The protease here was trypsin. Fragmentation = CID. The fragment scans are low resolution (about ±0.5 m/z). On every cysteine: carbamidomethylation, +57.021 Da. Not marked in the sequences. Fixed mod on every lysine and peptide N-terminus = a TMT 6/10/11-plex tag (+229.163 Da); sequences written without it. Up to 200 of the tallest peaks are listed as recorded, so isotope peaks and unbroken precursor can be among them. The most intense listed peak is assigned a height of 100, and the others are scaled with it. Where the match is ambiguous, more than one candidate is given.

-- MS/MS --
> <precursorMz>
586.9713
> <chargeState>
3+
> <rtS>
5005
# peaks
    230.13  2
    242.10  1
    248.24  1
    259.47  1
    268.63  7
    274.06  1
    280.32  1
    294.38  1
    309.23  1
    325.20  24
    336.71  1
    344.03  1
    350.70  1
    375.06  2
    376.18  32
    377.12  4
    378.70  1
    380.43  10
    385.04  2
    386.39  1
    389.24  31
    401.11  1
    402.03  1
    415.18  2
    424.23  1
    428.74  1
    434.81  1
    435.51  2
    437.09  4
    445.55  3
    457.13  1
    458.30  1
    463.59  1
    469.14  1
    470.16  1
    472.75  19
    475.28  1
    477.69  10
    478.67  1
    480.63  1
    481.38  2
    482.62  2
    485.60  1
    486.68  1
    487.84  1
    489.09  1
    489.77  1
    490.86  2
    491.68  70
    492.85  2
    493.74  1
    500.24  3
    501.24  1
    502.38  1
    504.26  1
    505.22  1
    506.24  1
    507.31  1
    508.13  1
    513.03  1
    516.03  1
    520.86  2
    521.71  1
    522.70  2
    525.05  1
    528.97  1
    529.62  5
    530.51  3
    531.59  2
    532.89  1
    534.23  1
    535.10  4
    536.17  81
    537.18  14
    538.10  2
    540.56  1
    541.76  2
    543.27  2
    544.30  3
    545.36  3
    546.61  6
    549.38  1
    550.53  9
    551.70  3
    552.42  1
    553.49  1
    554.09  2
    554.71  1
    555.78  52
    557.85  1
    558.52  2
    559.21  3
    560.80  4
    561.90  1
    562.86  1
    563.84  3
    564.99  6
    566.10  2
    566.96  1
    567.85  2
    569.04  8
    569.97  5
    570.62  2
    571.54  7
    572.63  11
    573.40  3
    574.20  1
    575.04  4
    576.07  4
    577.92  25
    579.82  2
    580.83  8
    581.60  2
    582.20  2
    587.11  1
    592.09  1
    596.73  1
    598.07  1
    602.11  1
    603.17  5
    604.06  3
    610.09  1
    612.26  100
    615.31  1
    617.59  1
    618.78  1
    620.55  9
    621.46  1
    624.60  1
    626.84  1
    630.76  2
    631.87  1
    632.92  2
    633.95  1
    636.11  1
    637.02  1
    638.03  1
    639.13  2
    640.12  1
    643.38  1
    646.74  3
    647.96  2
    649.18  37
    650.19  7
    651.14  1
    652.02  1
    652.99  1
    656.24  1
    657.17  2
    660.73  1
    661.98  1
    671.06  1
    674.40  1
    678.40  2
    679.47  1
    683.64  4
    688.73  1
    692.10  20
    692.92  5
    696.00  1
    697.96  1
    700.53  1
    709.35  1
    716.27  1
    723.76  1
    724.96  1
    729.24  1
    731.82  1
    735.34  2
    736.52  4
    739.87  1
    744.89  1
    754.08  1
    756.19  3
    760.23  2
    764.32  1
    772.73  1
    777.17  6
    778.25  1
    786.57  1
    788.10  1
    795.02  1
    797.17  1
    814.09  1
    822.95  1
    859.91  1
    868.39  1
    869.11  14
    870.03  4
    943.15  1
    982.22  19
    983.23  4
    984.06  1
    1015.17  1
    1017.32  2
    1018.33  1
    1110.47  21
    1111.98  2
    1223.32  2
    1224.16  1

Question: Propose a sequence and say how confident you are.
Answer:
* FMMDDIQLCK, 99%

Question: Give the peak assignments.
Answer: 268.63 [y2++] | 325.20 [y3++] | 376.18 [y1] | 389.24 [y4++] | 445.55 [y5++] | 491.68 [b6++] | 536.17 [y2] | 537.18 [y2 isotope] | 555.78 [b7++] | 560.80 [y7++] | 580.83 [p-H2O+++] | 612.26 [b8++] | 649.18 [y3] | 650.19 [y3 isotope] | 692.10 [b9++ or y9++] | 777.17 [y4] | 778.25 [y4 isotope] | 869.11 [b5] | 870.03 [b5 isotope] | 982.22 [b6] | 983.23 [b6 isotope] | 1110.47 [b7] | 1223.32 [b8] | 1224.16 [b8 isotope]

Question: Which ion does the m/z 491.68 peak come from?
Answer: m/z 491.68 corresponds to b6++, i.e. the first 6 residues (FMMDDI), charge 2+.

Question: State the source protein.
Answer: bMERB domain-containing protein 1 (Bmerb1, Q8R1Y2), residues 75 to 84.

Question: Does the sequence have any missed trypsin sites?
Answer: Missed cleavages: none.

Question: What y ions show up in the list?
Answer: y1, y2, y3, y4, y5 and y7.